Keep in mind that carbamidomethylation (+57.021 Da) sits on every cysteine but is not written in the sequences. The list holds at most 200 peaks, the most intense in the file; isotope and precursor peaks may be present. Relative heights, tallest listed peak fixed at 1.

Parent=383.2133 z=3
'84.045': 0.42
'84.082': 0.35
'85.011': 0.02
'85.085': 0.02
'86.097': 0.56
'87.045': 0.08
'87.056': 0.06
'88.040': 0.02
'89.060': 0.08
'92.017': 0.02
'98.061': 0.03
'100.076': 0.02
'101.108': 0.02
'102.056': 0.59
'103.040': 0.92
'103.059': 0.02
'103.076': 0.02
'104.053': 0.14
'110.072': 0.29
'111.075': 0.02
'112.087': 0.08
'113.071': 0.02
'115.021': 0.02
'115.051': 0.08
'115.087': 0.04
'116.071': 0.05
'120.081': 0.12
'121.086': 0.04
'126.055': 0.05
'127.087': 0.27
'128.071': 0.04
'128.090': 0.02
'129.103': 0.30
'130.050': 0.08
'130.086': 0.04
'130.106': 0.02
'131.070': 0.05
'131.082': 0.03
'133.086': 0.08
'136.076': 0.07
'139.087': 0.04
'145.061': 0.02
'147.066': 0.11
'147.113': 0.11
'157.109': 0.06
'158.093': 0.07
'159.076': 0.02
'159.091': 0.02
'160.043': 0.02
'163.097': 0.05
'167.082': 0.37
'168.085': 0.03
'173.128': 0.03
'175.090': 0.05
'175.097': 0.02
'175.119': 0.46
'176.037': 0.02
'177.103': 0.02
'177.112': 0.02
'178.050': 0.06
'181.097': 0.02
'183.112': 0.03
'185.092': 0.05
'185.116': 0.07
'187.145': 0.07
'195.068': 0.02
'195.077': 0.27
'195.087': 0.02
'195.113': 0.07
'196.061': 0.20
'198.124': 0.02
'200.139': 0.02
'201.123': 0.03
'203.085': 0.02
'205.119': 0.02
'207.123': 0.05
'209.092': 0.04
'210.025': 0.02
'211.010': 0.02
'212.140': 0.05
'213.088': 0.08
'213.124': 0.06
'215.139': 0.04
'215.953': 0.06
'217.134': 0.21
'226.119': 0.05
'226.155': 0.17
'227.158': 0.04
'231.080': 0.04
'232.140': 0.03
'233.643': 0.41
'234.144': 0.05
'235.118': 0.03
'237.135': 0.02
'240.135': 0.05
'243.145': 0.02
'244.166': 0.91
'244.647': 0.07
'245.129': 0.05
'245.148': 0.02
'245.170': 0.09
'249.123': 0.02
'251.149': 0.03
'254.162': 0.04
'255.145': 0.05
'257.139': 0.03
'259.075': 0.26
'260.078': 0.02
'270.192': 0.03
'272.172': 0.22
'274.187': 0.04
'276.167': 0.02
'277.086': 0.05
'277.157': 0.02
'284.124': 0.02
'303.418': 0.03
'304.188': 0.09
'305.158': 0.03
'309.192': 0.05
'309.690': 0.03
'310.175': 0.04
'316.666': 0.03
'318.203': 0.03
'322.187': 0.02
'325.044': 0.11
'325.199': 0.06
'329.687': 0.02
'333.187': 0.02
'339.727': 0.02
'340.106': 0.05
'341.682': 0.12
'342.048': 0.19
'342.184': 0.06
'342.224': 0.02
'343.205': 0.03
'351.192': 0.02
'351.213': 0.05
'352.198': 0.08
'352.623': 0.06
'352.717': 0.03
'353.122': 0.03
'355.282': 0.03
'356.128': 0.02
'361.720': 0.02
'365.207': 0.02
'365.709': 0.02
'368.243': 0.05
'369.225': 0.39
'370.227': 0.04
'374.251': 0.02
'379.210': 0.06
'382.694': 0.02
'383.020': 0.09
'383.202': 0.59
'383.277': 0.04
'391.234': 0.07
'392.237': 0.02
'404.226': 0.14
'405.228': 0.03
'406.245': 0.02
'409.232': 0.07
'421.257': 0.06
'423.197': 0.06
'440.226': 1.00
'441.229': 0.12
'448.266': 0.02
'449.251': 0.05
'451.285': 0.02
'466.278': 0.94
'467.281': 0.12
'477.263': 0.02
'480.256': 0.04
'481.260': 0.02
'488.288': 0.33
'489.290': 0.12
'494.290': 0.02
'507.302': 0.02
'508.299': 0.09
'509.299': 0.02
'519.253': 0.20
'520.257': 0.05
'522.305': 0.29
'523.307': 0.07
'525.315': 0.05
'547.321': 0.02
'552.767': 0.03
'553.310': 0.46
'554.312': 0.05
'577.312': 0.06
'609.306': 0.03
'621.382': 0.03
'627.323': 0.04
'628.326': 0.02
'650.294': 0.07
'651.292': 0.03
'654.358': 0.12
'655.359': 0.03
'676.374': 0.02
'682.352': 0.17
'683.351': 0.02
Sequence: RPADLEPPPR (prob. 0.99)
Theoretical neutral mass: 1146.6146 Da
Protein match: Transcriptional regulator, LuxR family (NITINOP_1144, A0A0S4KP28)
Order taken from the database: R1-P2
Ion assignments:
84.045	imm(E-H2O)
86.097	imm(L/I)
88.040	imm(D)
102.056	imm(E)
103.059	imm(E)+i
112.087	imm(R-NH3)
157.109	y1-H2O
158.093	y1-NH3
175.119	y1
185.116	y3²⁺
233.643	y4²⁺
234.144	y4²⁺+i
237.135	b2-NH3
254.162	b2
255.145	y2-NH3
272.172	y2
277.157	b5²⁺
284.124	PAD internal
325.199	b3
341.682	b6²⁺
342.184	b6²⁺+i
351.213	y3-H2O
352.198	y3-NH3
369.225	y3
370.227	y3+i
423.197	b4-NH3
440.226	b4
441.229	b4+i
448.266	y4-H2O
449.251	y4-NH3
466.278	y4
467.281	y4+i
525.315	a5
553.310	b5
554.312	b5+i
577.312	y5-H2O
654.358	a6
655.359	a6+i
682.352	b6
683.351	b6+i

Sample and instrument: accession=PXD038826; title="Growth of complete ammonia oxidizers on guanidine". The origin of the sample is Candidatus Nitrospira inopinata. Proteolytic enzyme: trypsin. Which instrument and fragmentation? Q Exactive HF and HCD.